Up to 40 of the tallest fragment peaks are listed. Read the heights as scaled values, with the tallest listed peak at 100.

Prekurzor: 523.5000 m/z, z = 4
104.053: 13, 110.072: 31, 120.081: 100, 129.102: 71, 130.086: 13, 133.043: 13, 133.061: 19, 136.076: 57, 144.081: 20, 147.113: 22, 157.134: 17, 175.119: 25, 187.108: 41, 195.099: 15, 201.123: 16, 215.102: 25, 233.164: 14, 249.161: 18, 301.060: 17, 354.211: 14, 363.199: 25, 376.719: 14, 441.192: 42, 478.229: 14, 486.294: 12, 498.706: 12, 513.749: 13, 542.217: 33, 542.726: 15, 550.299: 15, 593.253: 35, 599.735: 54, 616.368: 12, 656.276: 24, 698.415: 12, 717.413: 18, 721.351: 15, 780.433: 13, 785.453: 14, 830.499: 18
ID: IYKDIFLDSDC[+57.0215]KDDTSR
Assignment confidence: 0.99
Close rivals: -
Mods: carbamidomethylation on C11 | Mass error: +3.9 ppm | Explained intensity: 49% | Cleavages seen: 10 of 16 | Protein match: Mitogen-activated protein kinase kinase kinase 15 (MAP3K15, Q6ZN16) | Protein's organism: Homo sapiens | Measured neutral mass: 2089.971 Da | Order taken from the database: I1-F6, T15-S16
Assignments:
104.053: 13 = none, 110.072: 31 = none, 120.081: 100 = imm F, 129.102: 71 = none, 130.086: 13 = none, 133.043: 13 = imm C(cam), 133.061: 19 = none, 136.076: 57 = imm Y, 144.081: 20 = none, 147.113: 22 = none, 157.134: 17 = none, 175.119: 25 = y1, 187.108: 41 = none, 195.099: 15 = none, 201.123: 16 = none, 215.102: 25 = none, 233.164: 14 = none, 249.161: 18 = a2, 301.060: 17 = none, 354.211: 14 = none, 363.199: 25 = y3, 376.719: 14 = none, 441.192: 42 = y7(2+), 478.229: 14 = y4, 486.294: 12 = none, 498.706: 12 = y8(2+), 513.749: 13 = none, 542.217: 33 = y9(2+), 542.726: 15 = none, 550.299: 15 = none, 593.253: 35 = y5, 599.735: 54 = y10(2+), 616.368: 12 = none, 656.276: 24 = y11(2+), 698.415: 12 = none, 717.413: 18 = none, 721.351: 15 = y6, 780.433: 13 = b6, 785.453: 14 = none, 830.499: 18 = none

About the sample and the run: The biological material was derived from Homo sapiens. Conditions of this sample: tag: FLAG. Proteins were digested with trypsin. Fragmented by HCD.